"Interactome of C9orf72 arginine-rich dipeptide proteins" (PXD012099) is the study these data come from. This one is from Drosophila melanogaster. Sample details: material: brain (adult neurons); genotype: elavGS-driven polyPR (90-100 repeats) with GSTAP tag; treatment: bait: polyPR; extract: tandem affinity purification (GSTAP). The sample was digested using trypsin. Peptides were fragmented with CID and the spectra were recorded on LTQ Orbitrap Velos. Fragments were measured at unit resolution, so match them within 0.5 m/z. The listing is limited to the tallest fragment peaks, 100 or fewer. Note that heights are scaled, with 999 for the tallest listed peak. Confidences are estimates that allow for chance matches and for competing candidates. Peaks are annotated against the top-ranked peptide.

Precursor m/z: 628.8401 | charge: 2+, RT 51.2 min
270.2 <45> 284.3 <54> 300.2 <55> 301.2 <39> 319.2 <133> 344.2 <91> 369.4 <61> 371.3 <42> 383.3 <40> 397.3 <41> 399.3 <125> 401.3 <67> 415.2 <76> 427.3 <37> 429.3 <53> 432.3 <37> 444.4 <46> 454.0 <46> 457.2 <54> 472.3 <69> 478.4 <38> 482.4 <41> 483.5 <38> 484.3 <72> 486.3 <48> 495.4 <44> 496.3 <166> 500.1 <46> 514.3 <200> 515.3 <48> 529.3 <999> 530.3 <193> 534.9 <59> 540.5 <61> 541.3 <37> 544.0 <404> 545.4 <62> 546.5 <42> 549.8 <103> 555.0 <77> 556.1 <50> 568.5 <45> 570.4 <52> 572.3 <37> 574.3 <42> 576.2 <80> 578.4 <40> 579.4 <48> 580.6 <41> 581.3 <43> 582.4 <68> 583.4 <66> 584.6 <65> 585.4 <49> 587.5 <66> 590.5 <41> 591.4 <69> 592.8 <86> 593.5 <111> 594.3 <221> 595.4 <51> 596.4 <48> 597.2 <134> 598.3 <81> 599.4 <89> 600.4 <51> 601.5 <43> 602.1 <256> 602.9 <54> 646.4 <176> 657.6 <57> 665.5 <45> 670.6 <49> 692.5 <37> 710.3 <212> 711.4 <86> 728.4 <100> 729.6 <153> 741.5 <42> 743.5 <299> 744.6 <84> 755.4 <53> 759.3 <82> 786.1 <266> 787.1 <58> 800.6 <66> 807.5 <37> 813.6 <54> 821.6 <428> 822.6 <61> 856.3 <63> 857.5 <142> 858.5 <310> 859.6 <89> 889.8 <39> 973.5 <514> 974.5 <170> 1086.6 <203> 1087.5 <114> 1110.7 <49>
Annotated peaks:
- 319.2: y2
- 432.3: y3
- 529.3: y4
- 743.5: y6
- 858.5: y7
- 973.5: y8
- 1086.6: y9
- 544.0: y9 2+
- 284.3: b3
- 399.3: b4
- 514.3: b5
- 728.4: b7
- 1110.7: b10
- 415.2: y3-NH3
- 496.3: b5-H2O
- 710.3: b7-H2O
- 807.5: b8-H2O
- 486.3: a5
- 599.4: a6
- 515.3: b5 13C
- 530.3: y4 13C
- 711.4: b7-H2O 13C
- 744.6: y6 13C
- 859.6: y7 13C
- 974.5: y8 13C
- 1087.5: y9 13C
Proposed sequence: VAIDDITPID(+57.02)K
Certainty: fairly confident
Modifications: carbamidomethylation on D10; Elemental formula: C55H93N13O20; Monoisotopic mass: 1255.6660 Da; Precursor mass error: -0.3 ppm; Share of listed intensity explained: 47%; Bonds covered: 8 of 10; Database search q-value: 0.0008; Neutral mass: 1255.666 Da; Order not shown by the fragments: V1-A2, I6-T7